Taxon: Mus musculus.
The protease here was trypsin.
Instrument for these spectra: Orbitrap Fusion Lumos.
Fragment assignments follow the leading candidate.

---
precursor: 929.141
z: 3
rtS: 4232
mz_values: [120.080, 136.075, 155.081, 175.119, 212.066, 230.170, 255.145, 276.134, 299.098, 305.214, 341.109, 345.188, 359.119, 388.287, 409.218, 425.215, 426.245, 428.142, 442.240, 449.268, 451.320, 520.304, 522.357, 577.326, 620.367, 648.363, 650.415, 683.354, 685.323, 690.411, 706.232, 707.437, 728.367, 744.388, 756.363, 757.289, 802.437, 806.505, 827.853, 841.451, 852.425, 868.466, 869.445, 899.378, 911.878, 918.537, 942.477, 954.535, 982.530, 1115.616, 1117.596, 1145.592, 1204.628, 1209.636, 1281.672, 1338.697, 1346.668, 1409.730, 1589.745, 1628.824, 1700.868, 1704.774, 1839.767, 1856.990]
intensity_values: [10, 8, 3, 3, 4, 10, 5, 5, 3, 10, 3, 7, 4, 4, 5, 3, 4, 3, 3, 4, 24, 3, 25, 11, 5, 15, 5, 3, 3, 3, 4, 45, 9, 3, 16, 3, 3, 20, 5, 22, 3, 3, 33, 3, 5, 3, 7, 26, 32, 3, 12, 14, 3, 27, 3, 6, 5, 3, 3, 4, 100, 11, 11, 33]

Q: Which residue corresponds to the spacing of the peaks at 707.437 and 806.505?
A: The difference is 99.068, which corresponds to valine (V), residue mass 99.068.

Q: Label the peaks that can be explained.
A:
* 451.320 = y1
* 522.357 = y2
* 650.415 = y3
* 707.437 = y4
* 806.505 = y5
* 345.188 = b3
* 442.240 = b4
* 685.323 = b6
* 756.363 = b7
* 869.445 = b8
* 982.530 = b9
* 1145.592 = b10
* 1346.668 = b12
* 1589.745 = b14
* 1704.774 = b15
* 690.411 = y4-NH3
* 425.215 = b4-NH3
* 852.425 = b8-NH3
* 728.367 = a7
* 841.451 = a8
* 954.535 = a9
* 1117.596 = a10
* 276.134 = internal-FQ
* 341.109 = internal-NED-H2O
* 359.119 = internal-NED
* 120.080 = Imm-F
* 136.075 = Imm-Y
* 305.214 = tag ion

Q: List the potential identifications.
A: TSRPENAIIYSNNEDFQVGQAK[TMTpro]
Match confidence: 0.99

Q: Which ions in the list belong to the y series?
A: y1, y2, y3, y4 and y5.

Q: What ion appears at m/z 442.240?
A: The m/z 442.240 peak is b4, meaning the first 4 residues (TSRP), charge 1+.

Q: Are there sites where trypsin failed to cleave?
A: Zero missed sites.

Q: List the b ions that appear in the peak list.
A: b3, b4, b6, b7, b8, b9, b10, b12, b14 and b15.